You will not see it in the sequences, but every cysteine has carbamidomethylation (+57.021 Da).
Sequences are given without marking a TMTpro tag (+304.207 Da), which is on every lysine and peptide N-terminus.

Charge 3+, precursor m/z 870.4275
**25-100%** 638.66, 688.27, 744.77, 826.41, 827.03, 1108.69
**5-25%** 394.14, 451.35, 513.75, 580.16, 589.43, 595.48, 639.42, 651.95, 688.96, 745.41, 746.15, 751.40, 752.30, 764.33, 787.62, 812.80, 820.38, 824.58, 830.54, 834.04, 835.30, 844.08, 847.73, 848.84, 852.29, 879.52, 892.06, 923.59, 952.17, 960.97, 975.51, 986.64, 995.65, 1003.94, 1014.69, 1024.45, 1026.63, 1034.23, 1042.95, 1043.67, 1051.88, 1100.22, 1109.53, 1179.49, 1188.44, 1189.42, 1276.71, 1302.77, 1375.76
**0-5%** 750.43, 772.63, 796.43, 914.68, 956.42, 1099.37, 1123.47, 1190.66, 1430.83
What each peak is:
394.14	y3
764.33	y7
1179.49	y11
750.43	b4
879.52	b5
1026.63	b6
513.75	b6(2+)
1189.42	b7
595.48	b7(2+)
1302.77	b8
651.95	b8(2+)
1430.83	b9
744.77	b10(2+)
830.54	b12(2+)
923.59	b13(2+)
952.17	b14(2+)
995.65	b15(2+)
1108.69	b17(2+)
986.64	b15-18(2+)
1042.95	b16-18(2+)
Potential peptides:
- LGFQEFYIQGGDWGSLICTN, probability 0.90
Modifications: only the fixed ones
Theoretical neutral mass: 2608.2593 Da
Share of listed intensity explained: 42%
Bond coverage: 12 of 19
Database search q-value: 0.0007
Protein: Epoxide hydrolase 1 (EPHX1, P07099)
Taxon: Homo sapiens
Order not fixed by the main ion series: L1-Q4, G11-D12, C18-N20

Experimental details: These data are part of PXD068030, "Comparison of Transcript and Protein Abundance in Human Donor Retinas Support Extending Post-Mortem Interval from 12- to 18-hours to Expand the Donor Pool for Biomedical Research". Taxon: Homo sapiens. Sample details: material: retina (macular punch inferior to fovea); mixed in multiplex: post-mortem interval 12 h and 18 h, 7 donors; fraction: high pH fraction 32% acetonitrile. Enzymatic digestion was performed using trypsin. Instrument = Orbitrap Eclipse; fragmentation = CID. MS2 resolution: low (0.5 m/z tolerance).